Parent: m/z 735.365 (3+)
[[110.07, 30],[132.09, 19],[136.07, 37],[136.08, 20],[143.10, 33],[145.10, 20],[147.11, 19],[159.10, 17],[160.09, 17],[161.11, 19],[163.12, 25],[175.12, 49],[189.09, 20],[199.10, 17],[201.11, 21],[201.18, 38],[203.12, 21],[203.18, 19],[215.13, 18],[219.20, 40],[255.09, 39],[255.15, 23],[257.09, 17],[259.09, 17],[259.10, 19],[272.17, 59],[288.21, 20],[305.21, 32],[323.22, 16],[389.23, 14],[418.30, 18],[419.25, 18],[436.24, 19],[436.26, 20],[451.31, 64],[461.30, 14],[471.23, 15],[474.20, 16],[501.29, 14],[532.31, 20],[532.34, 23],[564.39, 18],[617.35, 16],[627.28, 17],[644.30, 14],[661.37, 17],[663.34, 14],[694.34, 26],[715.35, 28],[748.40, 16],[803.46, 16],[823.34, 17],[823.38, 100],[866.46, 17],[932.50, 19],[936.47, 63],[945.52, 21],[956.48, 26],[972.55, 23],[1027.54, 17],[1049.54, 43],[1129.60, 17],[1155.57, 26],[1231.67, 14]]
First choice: [iTRAQ8plex]-MEEELIQAQLAQDEPR
Confidence: near certain
Mods: an iTRAQ 8-plex tag on the N-terminus; Calculated monoisotopic mass: 2203.1098 Da; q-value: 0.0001; Order not fixed by the main ion series: M1-E3, Q7-A8, Q9-L10, Q12-D13, P15-R16
Peak annotations:
b4: 823.38
b5: 936.47
y2: 272.17
b6: 1049.54
y6: 715.35
b3: 694.34
y8: 956.48
y10: 1155.57
y2-NH3: 255.15
y3++: 201.11
y5-NH3: 627.28
y5: 644.30

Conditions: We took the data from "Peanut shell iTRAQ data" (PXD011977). In terms of species, the sample is from Arachis hypogaea. Recorded for this sample: run type: fraction series; material: shell; extract: high-pH reversed-phase peptide fraction; itraq channels: mixed treatment conditions. Peptides were generated by digestion with trypsin. Source instrument: TripleTOF 5600.